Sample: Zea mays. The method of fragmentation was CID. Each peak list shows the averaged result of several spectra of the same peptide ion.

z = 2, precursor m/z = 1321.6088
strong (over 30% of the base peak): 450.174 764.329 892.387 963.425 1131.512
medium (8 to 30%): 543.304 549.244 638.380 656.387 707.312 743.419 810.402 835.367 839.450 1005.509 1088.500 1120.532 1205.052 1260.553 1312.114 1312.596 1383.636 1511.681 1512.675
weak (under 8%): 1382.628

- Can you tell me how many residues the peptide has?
  26 residues long.

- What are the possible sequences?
  * LQTLSLSFDDFDEPAAGAGGTVQSSE	99%

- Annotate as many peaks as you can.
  [(450.17, "y4"), (549.24, "y5"), (707.31, "y7"), (764.33, "y8"), (835.37, "y9"), (892.39, "y10"), (963.43, "y11"), (1131.51, "y13"), (1260.55, "y14"), (543.30, "b5"), (656.39, "b6"), (743.42, "b7"), (1005.51, "b9"), (1120.53, "b10"), (1382.63, "b12"), (1511.68, "b13"), (638.38, "b6-18"), (1312.60, "p-18^2+"), (1383.64, "b12 isotope"), (1512.68, "b13 isotope")]

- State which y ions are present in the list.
  y4, y5, y7, y8, y9, y10, y11, y13 and y14.